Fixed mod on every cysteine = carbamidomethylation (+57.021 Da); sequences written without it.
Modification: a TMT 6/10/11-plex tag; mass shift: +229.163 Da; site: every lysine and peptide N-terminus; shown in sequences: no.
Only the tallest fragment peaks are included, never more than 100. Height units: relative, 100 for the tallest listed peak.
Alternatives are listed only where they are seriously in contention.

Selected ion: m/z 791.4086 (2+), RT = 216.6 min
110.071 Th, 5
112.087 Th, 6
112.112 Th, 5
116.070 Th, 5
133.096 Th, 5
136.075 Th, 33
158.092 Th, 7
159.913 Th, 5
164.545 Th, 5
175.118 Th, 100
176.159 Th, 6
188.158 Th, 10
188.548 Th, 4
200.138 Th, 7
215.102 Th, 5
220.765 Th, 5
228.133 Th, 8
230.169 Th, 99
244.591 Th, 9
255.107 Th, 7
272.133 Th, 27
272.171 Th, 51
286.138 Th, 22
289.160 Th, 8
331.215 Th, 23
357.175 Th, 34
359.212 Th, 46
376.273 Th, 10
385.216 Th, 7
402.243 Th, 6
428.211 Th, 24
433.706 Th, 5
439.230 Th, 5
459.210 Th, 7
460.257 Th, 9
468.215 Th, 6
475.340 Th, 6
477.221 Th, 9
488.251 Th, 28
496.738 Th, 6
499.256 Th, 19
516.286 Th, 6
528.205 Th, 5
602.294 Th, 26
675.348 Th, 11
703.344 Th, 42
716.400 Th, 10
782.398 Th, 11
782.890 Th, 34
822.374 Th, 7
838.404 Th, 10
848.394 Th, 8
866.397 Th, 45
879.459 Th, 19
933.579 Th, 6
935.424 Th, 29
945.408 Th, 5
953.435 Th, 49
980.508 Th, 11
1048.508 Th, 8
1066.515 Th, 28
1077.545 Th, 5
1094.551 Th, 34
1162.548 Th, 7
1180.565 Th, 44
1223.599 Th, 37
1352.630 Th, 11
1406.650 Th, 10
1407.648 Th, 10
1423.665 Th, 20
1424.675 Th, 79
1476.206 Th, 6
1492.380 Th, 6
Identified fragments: 175.118 y1 +R, 289.160 y2 +N, 402.243 y3 +I, 516.286 y4 +N, 716.400 y6 +SL, 879.459 y7 +Y, 980.508 y8 +T, 1094.551 y9 +N, 1223.599 y10 +E, 359.212 b1 +E, 488.251 b2 +E, 602.294 b3 +N, 703.344 b4 +T, 866.397 b5 +Y, 953.435 b6 +S, 1066.515 b7 +L, 1180.565 b8 +N, 158.092 y1-NH3, 272.133 y2-NH3, 385.216 y3-NH3, 499.256 y4-NH3, 848.394 b5-H2O, 935.424 b6-H2O, 1048.508 b7-H2O, 1162.548 b8-H2O, 331.215 a1, 460.257 a2, 675.348 a4, 838.404 a5, 782.398 precursor-H2O^2, 782.890 precursor-NH3^2, 200.138 int(LN-CO), 228.133 int(LN), 112.087 imm R-NH3, 136.075 imm Y, 230.169 tag ion
Candidates, best first:
- EENTYSLNINR (secure, 99%)
Mods: only the fixed ones
Precursor error: +1.8 ppm
Explained intensity: 68%
Order not shown by the fragments: none

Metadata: Sample from Chlamydomonas reinhardtii. Protease for the digest: trypsin. Acquired with HCD fragmentation.